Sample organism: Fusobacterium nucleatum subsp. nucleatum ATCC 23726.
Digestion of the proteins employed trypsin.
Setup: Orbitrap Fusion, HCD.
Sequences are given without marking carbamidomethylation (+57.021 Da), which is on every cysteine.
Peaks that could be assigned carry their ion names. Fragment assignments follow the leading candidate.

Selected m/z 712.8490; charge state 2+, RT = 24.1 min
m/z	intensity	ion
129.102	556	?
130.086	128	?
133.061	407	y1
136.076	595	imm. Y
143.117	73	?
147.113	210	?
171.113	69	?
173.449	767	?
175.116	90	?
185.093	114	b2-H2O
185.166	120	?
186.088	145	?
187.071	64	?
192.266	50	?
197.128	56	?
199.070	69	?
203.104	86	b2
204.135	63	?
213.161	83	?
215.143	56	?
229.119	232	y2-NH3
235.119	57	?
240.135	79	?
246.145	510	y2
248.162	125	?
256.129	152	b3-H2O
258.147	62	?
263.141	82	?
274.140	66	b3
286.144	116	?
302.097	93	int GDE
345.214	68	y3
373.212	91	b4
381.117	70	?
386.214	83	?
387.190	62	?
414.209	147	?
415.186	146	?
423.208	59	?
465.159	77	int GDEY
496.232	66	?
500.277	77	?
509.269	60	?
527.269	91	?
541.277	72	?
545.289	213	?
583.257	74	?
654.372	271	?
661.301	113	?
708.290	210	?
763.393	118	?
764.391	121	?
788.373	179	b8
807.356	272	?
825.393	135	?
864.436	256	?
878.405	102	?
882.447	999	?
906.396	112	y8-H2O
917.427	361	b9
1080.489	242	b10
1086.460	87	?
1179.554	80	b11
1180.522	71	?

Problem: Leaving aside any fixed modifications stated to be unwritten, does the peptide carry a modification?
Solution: None to report.

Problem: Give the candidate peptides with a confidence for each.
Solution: TTAVKDGDEYVLN [high, 99%]

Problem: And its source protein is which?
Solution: Acyl-CoA dehydrogenase, C-terminal domain protein (acdA, D5REL3), residues 137 to 149.

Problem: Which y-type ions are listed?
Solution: y1, y2 and y3.

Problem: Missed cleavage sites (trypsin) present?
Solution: 1: after K5.